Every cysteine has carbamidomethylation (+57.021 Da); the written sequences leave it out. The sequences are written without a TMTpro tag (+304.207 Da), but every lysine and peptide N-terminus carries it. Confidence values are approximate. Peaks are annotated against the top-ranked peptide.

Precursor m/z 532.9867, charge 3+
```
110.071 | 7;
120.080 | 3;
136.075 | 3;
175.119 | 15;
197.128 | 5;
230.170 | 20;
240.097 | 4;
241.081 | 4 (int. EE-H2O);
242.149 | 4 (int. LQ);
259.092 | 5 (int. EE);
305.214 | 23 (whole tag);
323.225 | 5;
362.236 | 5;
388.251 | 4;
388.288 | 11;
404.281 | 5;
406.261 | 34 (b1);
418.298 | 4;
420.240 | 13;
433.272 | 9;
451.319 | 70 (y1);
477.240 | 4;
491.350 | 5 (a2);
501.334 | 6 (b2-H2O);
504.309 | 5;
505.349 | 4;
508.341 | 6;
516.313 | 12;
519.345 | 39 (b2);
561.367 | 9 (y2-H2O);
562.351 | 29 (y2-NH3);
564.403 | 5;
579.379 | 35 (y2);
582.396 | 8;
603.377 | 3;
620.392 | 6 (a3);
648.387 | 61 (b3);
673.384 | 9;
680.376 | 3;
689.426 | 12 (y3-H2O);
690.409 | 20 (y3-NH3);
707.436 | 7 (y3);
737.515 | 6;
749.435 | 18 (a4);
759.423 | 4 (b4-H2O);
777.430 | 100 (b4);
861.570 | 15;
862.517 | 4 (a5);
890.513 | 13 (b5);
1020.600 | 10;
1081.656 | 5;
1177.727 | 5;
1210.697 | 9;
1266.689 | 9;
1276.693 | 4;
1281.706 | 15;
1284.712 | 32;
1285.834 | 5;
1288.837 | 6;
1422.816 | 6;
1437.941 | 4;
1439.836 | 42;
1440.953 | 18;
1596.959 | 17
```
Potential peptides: {"TIEELQQK": "99%"}
Modified residues: only the fixed ones
Molecular formula: C58[13C]14H123N13[15N]4O22
Calculated mass: 1595.9380 Da
Intensity explained: 57%
Bond coverage: 7 of 7

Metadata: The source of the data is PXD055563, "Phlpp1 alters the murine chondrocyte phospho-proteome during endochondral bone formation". The sample derives from Mus musculus. Enzyme used for proteolysis: trypsin. Source instrument: Orbitrap Fusion Lumos.